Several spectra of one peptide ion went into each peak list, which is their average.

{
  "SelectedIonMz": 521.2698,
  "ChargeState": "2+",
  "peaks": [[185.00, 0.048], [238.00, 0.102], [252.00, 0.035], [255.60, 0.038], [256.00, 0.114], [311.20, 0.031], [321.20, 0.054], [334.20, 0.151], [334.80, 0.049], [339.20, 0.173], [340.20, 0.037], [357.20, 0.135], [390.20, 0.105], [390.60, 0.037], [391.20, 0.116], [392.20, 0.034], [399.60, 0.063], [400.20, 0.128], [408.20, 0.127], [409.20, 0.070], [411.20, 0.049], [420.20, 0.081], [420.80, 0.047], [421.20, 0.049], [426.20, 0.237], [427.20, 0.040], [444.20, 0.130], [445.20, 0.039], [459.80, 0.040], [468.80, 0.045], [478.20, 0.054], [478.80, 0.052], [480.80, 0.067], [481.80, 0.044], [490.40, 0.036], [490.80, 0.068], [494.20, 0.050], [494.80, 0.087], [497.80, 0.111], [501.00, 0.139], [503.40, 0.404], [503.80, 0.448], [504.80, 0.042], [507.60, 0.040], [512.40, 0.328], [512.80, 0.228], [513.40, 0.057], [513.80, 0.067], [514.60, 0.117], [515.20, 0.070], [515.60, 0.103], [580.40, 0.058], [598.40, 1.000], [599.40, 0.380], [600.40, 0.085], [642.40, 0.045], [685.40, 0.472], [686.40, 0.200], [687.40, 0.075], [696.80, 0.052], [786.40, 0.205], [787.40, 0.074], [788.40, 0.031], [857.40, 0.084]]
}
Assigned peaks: y3 (400.20), y5 (598.40), y6 (685.40), y7 (786.40), y8 (857.40), b2 (185.00), b3 (256.00), b4 (357.20), b5 (444.20), b7 (642.40), y5-H2O (580.40), y6-H2O^2+ (334.20), y8-H2O^2+ (420.20), b4-H2O (339.20), b5-H2O (426.20), p-H2O^2+ (512.40), b5-H2O isotope (427.20), b5 isotope (445.20), y5 isotope (599.40), y6 isotope (686.40), y7 isotope (787.40)
Suggested sequence: SPATSPTPQR
Chance of being right: 0.99
Elemental formula: C43H72N14O16; Matched intensity: 53%; Backbone bonds with an ion: 5 of 9; Order not shown by the fragments: S1-P2, P6-T7, P8-R10

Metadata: Sample species: Danio rerio. The peptide ions were fragmented by CID. Low-resolution MS/MS; allow 0.5 m/z on fragment masses.